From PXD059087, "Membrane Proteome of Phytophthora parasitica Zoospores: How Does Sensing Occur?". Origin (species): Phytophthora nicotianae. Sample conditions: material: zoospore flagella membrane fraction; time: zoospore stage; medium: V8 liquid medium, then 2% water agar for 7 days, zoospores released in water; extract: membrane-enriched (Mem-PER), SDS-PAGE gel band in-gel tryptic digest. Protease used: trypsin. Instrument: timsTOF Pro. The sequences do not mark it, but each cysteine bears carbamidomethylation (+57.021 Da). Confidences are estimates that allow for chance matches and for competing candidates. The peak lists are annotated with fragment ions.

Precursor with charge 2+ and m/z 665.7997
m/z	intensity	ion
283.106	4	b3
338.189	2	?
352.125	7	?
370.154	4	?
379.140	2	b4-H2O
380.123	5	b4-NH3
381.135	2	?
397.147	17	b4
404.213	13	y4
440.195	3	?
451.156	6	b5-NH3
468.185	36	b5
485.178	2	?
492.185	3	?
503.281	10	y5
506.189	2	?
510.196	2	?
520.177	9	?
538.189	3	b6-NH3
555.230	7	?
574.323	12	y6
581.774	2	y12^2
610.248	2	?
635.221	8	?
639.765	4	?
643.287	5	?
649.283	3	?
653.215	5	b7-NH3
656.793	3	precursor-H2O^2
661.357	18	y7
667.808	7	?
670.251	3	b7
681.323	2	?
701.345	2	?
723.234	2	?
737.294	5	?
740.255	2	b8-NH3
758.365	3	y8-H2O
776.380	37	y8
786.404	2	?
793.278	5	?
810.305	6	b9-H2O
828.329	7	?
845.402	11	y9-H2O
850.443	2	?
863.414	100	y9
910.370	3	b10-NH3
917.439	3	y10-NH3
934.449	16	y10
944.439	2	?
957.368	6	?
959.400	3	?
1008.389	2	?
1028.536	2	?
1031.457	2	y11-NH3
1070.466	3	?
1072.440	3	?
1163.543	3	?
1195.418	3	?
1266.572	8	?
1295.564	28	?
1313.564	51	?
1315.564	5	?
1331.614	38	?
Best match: (pyro)-QGNNASDSAVDAAK (confidence 99%)
Modifications: cyclisation to pyroglutamate on the N-terminus
Monoisotopic mass: 1329.5797 Da
Mass error: +3.9 ppm
Share of listed intensity explained: 56%
Order taken from the database: Q1-G2, D11-K14